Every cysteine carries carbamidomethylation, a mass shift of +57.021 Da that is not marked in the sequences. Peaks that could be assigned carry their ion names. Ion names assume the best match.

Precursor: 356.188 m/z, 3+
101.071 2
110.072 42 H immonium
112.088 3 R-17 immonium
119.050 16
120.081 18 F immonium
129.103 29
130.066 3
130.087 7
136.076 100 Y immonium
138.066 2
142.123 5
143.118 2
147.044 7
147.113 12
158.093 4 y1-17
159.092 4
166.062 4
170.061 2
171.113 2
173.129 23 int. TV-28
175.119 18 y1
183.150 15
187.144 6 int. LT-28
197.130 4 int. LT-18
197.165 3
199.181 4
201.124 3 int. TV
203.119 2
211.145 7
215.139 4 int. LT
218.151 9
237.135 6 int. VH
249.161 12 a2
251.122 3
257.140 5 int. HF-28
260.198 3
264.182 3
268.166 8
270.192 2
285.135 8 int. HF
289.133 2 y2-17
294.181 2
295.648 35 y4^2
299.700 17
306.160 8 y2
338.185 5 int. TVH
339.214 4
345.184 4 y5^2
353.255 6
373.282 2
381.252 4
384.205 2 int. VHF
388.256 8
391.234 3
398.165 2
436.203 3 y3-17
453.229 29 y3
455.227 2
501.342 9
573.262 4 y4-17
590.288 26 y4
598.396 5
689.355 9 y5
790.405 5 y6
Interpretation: YLTVHFMR
Posterior probability: 99%
Modified residues: none | Calculated mass: 1065.5430 Da | Cleavages seen: 6 of 7 | Observed mass: 1065.542 Da

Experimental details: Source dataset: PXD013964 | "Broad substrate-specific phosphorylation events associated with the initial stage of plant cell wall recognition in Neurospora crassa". The biological source of the sample is Neurospora crassa. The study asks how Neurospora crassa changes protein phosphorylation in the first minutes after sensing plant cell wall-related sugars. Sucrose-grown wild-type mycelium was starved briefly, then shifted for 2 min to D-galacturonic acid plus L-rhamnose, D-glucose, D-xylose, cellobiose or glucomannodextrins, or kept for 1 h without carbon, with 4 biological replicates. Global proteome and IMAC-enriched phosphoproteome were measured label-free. Recorded for this sample: strain: FGSC 2489; genotype: wild type; medium: Vogel's salts, pre-grown on 2% sucrose; treatment: cellobiose; dose: 0.5%; time: 2 minute. The peptides result from digestion with trypsin. Instrument | Q Exactive.